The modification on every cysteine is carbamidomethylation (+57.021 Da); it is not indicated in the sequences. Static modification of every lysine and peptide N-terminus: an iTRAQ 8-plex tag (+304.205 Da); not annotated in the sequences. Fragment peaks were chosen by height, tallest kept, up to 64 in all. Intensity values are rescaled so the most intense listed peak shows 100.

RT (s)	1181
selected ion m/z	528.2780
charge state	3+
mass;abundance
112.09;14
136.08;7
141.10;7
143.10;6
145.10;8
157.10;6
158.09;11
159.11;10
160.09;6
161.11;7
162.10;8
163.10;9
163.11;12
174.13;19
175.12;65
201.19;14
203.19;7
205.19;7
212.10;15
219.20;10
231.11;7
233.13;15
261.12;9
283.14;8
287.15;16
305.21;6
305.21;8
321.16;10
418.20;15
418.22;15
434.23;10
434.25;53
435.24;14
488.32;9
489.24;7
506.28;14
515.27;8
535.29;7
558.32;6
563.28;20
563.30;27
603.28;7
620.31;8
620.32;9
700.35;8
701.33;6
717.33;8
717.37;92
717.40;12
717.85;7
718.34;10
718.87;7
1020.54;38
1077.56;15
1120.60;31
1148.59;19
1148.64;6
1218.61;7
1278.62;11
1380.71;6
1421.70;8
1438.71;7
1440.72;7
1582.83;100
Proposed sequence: EEFRPNAPYR
Conf.: almost certain
Formula: C64[13C]7H107N20[15N]O20; Precursor error: -5.3 ppm; Bonds covered: 7 of 9; Organism: Felis catus
Identified fragments:
m/z 136.08: immonium Y
m/z 158.09: y1-NH3
m/z 175.12: y1
m/z 212.10: PN internal
m/z 233.13: PY-CO internal
m/z 261.12: PY internal
m/z 283.14: PNA internal
m/z 305.21: tag ion
m/z 321.16: y2-NH3
m/z 434.25: b1
m/z 435.24: y3
m/z 489.24: y4-NH3
m/z 506.28: y4
m/z 563.30: b2
m/z 603.28: y5-NH3
m/z 620.31: y5
m/z 700.35: y6-NH3
m/z 717.37: y6
m/z 1020.54: y8
m/z 1077.56: b6
m/z 1148.59: b7
m/z 1582.83: p

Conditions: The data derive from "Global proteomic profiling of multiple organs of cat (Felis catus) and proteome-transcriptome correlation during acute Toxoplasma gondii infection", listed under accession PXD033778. The sample was taken from Felis catus. Experimental condition: time: 7 days post-infection. Proteins were digested with trypsin. Instrument of acquisition: TripleTOF 5600.